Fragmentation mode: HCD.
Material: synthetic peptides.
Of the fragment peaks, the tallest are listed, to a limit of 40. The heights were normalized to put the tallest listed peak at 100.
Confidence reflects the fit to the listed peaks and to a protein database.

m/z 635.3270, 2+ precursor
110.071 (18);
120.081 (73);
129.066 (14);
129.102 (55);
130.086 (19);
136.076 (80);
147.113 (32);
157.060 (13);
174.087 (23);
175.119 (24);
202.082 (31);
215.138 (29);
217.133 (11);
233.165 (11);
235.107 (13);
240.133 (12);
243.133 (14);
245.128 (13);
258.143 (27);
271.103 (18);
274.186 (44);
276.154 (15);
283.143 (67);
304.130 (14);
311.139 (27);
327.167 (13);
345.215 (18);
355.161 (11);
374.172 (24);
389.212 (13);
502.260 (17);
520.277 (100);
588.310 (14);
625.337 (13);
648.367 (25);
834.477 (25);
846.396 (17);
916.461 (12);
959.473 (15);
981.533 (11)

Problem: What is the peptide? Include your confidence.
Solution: NSSFSVKPFEK, high

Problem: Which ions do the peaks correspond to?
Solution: 120.081 (F immonium); 129.102 (y1-H2O); 130.086 (y1-NH3); 147.113 (y1); 174.087 (a2); 202.082 (b2); 217.133 (internal-PF-CO); 235.107 (internal-SF); 245.128 (internal-PF); 258.143 (y2-H2O); 271.103 (b3-H2O); 276.154 (y2); 374.172 (internal-PFE); 502.260 (y4-H2O); 520.277 (y4); 648.367 (y5); 834.477 (y7); 981.533 (y8)

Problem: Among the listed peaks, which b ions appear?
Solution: b2.

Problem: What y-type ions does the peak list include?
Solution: y1, y2, y4, y5, y7 and y8.

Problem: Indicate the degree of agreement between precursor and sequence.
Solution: Referenced to the computed m/z of 635.3273, the error is -0.5 ppm.

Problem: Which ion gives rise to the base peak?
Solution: m/z 520.277 = y4; the last 4 residues (PFEK), charge 1+.